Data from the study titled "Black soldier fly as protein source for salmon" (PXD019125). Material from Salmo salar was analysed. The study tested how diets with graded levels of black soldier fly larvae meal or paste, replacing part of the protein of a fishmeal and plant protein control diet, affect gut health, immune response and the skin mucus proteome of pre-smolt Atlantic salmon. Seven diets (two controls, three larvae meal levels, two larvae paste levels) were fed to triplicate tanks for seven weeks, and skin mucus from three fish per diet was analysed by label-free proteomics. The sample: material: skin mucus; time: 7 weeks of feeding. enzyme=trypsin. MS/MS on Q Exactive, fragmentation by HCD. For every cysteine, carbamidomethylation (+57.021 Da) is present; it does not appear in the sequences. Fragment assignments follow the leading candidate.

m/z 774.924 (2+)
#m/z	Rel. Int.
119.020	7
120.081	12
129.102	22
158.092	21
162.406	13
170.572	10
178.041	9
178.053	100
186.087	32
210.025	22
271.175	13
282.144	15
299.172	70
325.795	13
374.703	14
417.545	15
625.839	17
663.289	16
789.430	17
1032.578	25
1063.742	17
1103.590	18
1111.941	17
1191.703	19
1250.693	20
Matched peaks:
y10	1032.578
y11	1103.590
y12	1250.693
y12²⁺	625.839
b2	186.087
b3	299.172
y1-H2O	129.102
b3-NH3	282.144
a2	158.092
a3	271.175
immonium F	120.081
Call: NALFASLNKGADVTK
Est. probability: 90%
Could also be: none close
Modifications: none; Formula: C68H113N19O22; Monoisotopic mass: 1547.8308 Da; Share of listed intensity explained: 48%; Cleavages seen: 4 of 14; Species: Salmo salar; Order not fixed by the main ion series: N1-A2, S6-K15